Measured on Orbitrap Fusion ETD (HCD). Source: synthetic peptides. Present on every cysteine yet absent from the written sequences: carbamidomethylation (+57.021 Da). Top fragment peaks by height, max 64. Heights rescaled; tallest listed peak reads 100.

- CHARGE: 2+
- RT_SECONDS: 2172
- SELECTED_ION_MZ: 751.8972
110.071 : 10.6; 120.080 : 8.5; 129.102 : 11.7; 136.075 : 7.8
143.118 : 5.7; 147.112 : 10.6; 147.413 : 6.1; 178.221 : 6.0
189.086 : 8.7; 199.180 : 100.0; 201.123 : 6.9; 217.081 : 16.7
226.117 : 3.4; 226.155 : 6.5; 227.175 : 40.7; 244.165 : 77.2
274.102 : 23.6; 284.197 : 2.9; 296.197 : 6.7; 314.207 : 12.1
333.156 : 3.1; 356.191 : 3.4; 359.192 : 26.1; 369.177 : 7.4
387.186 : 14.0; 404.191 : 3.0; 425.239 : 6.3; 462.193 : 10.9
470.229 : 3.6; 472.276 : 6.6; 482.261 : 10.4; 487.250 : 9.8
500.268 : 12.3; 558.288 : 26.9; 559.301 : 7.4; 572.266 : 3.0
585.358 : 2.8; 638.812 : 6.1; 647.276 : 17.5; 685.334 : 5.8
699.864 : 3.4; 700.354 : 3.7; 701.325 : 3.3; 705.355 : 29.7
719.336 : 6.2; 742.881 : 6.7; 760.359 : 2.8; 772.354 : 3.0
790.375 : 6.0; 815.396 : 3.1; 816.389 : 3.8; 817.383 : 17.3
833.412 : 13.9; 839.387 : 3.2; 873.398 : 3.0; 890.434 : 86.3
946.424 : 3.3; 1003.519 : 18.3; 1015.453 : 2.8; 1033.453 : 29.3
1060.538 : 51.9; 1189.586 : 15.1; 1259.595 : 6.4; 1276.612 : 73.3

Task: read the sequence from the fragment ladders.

The precursor's neutral mass is 1501.780 Da, given m/z 751.8972 and charge 2+.

y series, read from the C-terminus, beginning at water plus a proton (19.018):
y1 147.112: +128.094 = K
y2 244.165: +97.053 = P
y3 359.192: +115.027 = D
y4 487.250: +128.058 = Q
y5 558.288: +71.038 = A
y6 705.355: +147.067 = F
y7 833.412: +128.057 = Q
y8 890.434: +57.022 = G
y9 1003.519: +113.085 = L/I
y10 1060.538: +57.019 = G
y11 1189.586: +129.048 = E
y12 1276.612: +87.026 = S
Gap between the last y ion and the whole peptide (MH+): 226.18 = tentatively L/I + L/I

b series, N-terminal end first, starting from the mass of a proton (1.007):
b2 227.175: +226.168 = tentatively L/I + L/I
b3 314.207: +87.032 = S
b? 500.268: +186.061 = a gap that fits W, or A + D, or E + G (order open)

Combined: [226.168 Da]SEGLGQFAQDPK. These steps give only the mass of each gap. L = Leu or Ile.

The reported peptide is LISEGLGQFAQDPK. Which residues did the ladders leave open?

226.168 Da is LI, whose residues add up to 226.168.
Calculated mass 1501.778 Da; observed 1501.780 Da.

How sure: 0.99
Ions assigned: 199.180 -> a2, 890.434 -> y8, 244.165 -> y2, 1276.612 -> y12, 1060.538 -> y10, 227.175 -> b2, 705.355 -> y6, 558.288 -> y5, 359.192 -> y3, 274.102 -> SEG internal, 1003.519 -> y9, 217.081 -> SE internal, 1189.586 -> y11, 387.186 -> ISEG internal, 833.412 -> y7, 500.268 -> b5, 314.207 -> b3, 129.102 -> y1-H2O, 462.193 -> FAQD internal, 147.112 -> y1, 482.261 -> b5-H2O, 487.250 -> y4, 189.086 -> SE-CO internal, 120.080 -> Imm-F, 559.301 -> y5 iso1, 201.123 -> IS internal, 296.197 -> b3-H2O, 472.276 -> a5, 226.155 -> y2-H2O, 425.239 -> b4-H2O, 638.812 -> y12 2+, 816.389 -> y7-NH3, 356.191 -> GLGQ internal, 333.156 -> GQF internal, 815.396 -> y7-H2O, 404.191 -> GQFA internal